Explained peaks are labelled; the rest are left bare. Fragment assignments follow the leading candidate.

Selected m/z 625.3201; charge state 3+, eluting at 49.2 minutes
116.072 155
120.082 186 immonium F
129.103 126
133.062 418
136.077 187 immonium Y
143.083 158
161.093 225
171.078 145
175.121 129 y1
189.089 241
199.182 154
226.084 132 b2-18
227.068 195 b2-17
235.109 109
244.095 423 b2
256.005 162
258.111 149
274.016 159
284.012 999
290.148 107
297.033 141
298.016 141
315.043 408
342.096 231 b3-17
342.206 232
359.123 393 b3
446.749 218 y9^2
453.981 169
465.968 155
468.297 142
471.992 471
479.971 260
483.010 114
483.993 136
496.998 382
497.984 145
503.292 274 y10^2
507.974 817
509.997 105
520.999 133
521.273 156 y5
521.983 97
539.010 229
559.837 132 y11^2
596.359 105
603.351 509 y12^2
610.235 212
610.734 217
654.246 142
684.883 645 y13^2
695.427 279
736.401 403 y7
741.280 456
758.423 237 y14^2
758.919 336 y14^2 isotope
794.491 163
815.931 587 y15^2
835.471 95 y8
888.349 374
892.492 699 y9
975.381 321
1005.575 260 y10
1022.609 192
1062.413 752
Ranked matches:
- DQDFYSLLGVSKTASSR (0.99)
PTMs: none
Theoretical neutral mass: 1872.9218 Da
Explained intensity: 37%
Bonds covered: 11 of 16
From protein: DnaJ homolog subfamily C member 10 (DNAJC10, Q8IXB1)
Residues: 33-49
Species: Homo sapiens
Neutral mass: 1872.938 Da

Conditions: The material is from Homo sapiens. The spectra were recorded with HCD fragmentation.